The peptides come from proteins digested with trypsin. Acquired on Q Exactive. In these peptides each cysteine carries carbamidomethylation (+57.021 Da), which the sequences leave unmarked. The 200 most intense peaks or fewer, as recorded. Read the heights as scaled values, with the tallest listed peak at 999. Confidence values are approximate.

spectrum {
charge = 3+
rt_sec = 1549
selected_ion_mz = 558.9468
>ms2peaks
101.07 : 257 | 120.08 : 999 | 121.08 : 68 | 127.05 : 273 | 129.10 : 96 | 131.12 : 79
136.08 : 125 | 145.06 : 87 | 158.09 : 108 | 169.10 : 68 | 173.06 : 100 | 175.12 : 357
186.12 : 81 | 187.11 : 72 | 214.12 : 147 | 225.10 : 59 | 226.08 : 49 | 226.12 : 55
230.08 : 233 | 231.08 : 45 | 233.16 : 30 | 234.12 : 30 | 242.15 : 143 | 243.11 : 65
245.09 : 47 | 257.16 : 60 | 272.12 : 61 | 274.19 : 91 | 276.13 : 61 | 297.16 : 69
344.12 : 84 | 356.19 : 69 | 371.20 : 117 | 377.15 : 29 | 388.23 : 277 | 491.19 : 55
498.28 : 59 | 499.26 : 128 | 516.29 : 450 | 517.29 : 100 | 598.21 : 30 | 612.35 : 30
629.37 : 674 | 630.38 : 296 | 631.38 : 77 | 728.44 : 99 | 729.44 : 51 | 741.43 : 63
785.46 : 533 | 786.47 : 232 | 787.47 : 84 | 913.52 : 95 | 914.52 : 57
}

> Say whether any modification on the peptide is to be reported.
No, none to report.

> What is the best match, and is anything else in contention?
GDVNDNFQGVLQNVR
Match probability: 99%

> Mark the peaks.
| m/z | ion |
|---|---|
| 101.07 | Q immonium |
| 120.08 | F immonium |
| 121.08 | F immonium iso1 |
| 145.06 | a(2) |
| 158.09 | y(1)-NH3 |
| 173.06 | b(2) |
| 175.12 | y(1) |
| 186.12 | internal VN-CO |
| 214.12 | internal VN |
| 230.08 | internal ND |
| 231.08 | internal ND iso1 |
| 242.15 | internal LQ |
| 243.11 | internal QN |
| 257.16 | y(2)-NH3 |
| 272.12 | b(3) |
| 274.19 | y(2) |
| 276.13 | internal FQ |
| 344.12 | internal NDN |
| 356.19 | internal LQN |
| 371.20 | y(3)-NH3 |
| 377.15 | internal DNF |
| 388.23 | y(3) |
| 491.19 | internal NDNF |
| 498.28 | y(4)-H2O |
| 499.26 | y(4)-NH3 |
| 516.29 | y(4) |
| 517.29 | y(4) iso1 |
| 598.21 | b(6)-NH3 |
| 612.35 | y(5)-NH3 |
| 629.37 | y(5) |
| 630.38 | y(5) iso1 |
| 631.38 | y(5) iso2 |
| 728.44 | y(6) |
| 729.44 | y(6) iso1 |
| 785.46 | y(7) |
| 786.47 | y(7) iso1 |
| 787.47 | y(7) iso2 |
| 913.52 | y(8) |
| 914.52 | y(8) iso1 |

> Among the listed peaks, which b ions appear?
b2 and b3.

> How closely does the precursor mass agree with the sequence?
Taking 558.9447 as the calculated m/z, the error equals +3.8 ppm.

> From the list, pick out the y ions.
y1, y2, y3, y4, y5, y6, y7 and y8.

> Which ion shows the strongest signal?
The annotation at m/z 120.08 is F immonium, which stands for the immonium ion of phenylalanine.